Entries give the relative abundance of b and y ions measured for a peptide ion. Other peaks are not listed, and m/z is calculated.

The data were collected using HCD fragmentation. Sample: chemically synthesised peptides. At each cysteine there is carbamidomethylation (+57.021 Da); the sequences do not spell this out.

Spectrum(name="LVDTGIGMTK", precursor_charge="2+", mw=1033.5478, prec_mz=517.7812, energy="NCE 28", mz=[147.113,213.160,248.160,328.187,379.201,436.222,549.307,606.328,707.376,822.403,921.471], intensity=[4,21,3,5,2,9,3,12,15,100,15], ann=["y1","b2","y2","b3","y3","y4","y5","y6","y7","y8","y9"])

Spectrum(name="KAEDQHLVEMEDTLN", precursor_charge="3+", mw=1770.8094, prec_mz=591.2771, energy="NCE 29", mz=[133.061,246.145,329.182,355.167,411.709,444.209,461.243,525.764,591.285,655.806,709.326,713.319,763.843,820.385,822.410,921.479,1050.521,1181.562], intensity=[100,11,2,1,4,6,5,20,29,22,4,43,36,8,6,10,5,2], ann=["y1","y2","b3","b6++","b7++","b4","b8++","b9++","b10++","b11++","b6","b12++","b13++","b14++","b7","b8","b9","b10"])

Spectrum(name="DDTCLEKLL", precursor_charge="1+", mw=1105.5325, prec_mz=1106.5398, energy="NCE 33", mz=[231.061,245.186,332.109,373.281,492.139,502.324,605.224,615.408,734.266,775.438,862.361,876.486,975.445], intensity=[23,7,41,79,83,22,68,10,50,6,9,12,100], ann=["b2","y2","b3","y3","b4","y4","b5","y5","b6","y6","b7","y7","b8"])

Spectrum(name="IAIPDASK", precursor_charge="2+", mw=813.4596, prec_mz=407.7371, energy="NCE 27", mz=[147.113,185.128,234.145,259.134,298.213,305.182,315.676,420.209,517.262,630.346,701.383], intensity=[2,49,4,6,3,14,6,5,100,30,24], ann=["y1","b2","y2","y5++","b3","y3","y6++","y4","y5","y6","y7"])

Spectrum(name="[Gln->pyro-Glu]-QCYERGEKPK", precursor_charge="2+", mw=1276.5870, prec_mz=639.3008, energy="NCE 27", mz=[147.113,244.166,272.070,357.716,372.261,435.133,503.769,558.325,566.248,714.426,720.277,777.298,906.341,1034.436], intensity=[5,100,4,8,15,3,2,4,27,2,5,1,24,97], ann=["y1","y2","b2","y6++","y3","b3","y8++","y5","b9++","y6","b5","b6","b7","b8"])

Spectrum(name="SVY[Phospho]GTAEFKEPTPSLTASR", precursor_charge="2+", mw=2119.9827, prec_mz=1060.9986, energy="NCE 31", mz=[175.119,333.188,430.137,434.236,487.159,588.207,667.359,731.405,788.286,832.452,846.434,929.505,935.355,967.948,1058.548,1063.450,1186.643,1192.492,1333.711,1462.754,1533.791], intensity=[7,4,9,4,3,3,2,28,9,3,11,100,4,19,44,3,26,20,23,11,9], ann=["y1","y3","b3","y4","b4","b5","y12++","y7","b7","y8","y16++","y9","b8","y17++","y10","b9","y11","b10","y12","y13","y14"])

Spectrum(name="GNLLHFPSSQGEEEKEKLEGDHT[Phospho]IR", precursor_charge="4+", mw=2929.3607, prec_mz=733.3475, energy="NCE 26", mz=[172.072,175.119,285.156,288.203,303.642,389.666,510.729,512.247,535.299,541.275,555.261,598.275,606.276,617.282,634.307,639.298,659.969,682.367,688.979,718.355,750.341,767.867,775.705,778.324,799.364,832.388,845.050,882.745,920.439,925.420,953.484,955.966,1012.508,1076.481,1077.029,1081.542,1125.008], intensity=[21,43,64,62,15,11,11,9,38,15,10,9,13,30,39,12,10,60,22,38,98,17,27,18,80,17,100,35,12,81,17,30,12,23,17,15,25], ann=["b2","y1","b3","y2","y4++","y6++","y8++","y12+++","b5","b10++","y13+++","y14+++","y4","y15+++","b12++","y10++","y16+++","b6","y17+++","b19+++","y19+++","y12++","b21+++","y6","y20+++","y13++","y21+++","y22+++","y23+++","y15++","b9","b17++","b18++","y18++","b19++","b10","y19++"])

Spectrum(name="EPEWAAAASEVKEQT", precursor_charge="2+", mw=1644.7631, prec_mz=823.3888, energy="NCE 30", mz=[120.066,227.103,248.124,356.145,377.167,505.262,542.225,604.330,613.262,635.309,645.820,684.299,699.830,733.373,755.336,758.868,763.860,820.405,826.373,891.442,913.405,962.479,1033.516,1042.448,1104.553,1141.516,1290.632,1398.654,1419.675], intensity=[5,28,15,27,8,100,17,37,24,1,1,21,1,16,17,3,3,45,11,49,3,55,65,4,51,4,12,4,5], ann=["y1","b2","y2","b3","y3","y4","b4","y5","b5","b12++","y12++","b6","b13++","y6","b7","y14++","b14++","y7","b8","y8","b9","y9","y10","b10","y11","b11","y12","b13","y13"])

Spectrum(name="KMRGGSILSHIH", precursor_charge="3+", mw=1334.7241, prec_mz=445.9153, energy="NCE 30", mz=[156.077,203.614,247.130,269.161,303.672,309.163,365.705,406.220,422.247,465.763,493.252,530.287,534.293,538.802,590.835,604.322,606.336,617.319,719.420,730.403,843.487,930.519,1067.578], intensity=[100,3,6,18,14,4,16,9,8,3,38,2,24,4,11,20,21,6,1,18,3,5,1], ann=["y1","y3++","y4++","y2","y5++","b6++","b7++","y3","b8++","b9++","y4","b5","b10++","y10++","b11++","y11++","y5","b6","y6","b7","b8","b9","b10"])

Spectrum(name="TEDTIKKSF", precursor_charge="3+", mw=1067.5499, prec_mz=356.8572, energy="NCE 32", mz=[166.086,231.098,253.118,346.124,362.224,381.213,419.737,484.258,509.308,622.392], intensity=[96,24,35,25,34,67,25,16,100,27], ann=["y1","b2","y2","b3","y6++","y3","y7++","y8++","y4","y5"])

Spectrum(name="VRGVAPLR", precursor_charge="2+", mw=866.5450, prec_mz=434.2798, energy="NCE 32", mz=[175.119,242.156,256.177,288.203,290.682,313.198,384.746,385.256,412.267,456.293,483.304,555.361,580.357,612.383,693.441], intensity=[100,3,16,3,29,2,13,17,8,21,74,9,4,99,35], ann=["y1","b5++","b2","y2","b6++","b3","y7++","y3","b4","y4","b5","y5","b6","y6","b7"])

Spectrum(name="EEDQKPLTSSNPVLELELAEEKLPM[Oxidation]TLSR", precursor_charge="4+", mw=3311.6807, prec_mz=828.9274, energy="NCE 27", mz=[175.119,259.092,262.151,360.689,417.231,476.283,481.279,502.178,545.800,558.264,610.321,615.286,623.318,630.273,645.840,663.812,695.382,702.382,713.346,720.371,733.396,766.903,769.888,823.445,833.455,840.410,887.966,895.146,937.844,941.457,944.508,955.473,961.550,980.530,994.043,1018.872,1028.490,1042.569,1090.593,1099.590,1115.521,1143.106,1186.623,1219.635,1229.564,1237.146,1290.672,1342.215,1425.686], intensity=[2,7,2,8,1,2,2,4,4,2,9,11,1,3,22,8,53,18,4,30,5,24,2,28,8,5,47,2,3,4,100,2,4,1,19,7,3,87,4,9,6,3,3,4,18,2,4,3,1], ann=["y1","b2","y2","y6++","y7++","y4","y8++","b4","y9++","b10++","y10++","b11++","y5","b5","y11++","b12++","y18+++","y12++","b13++","y6","y19+++","y13++","b14++","y14++","y7","b7","y15++","y24+++","y25+++","b8","y16++","b17++","y8","y26+++","y17++","y27+++","b9","y18++","y9","y19++","b10","y20++","y21++","y10","b11","y22++","y11","y24++","b13"])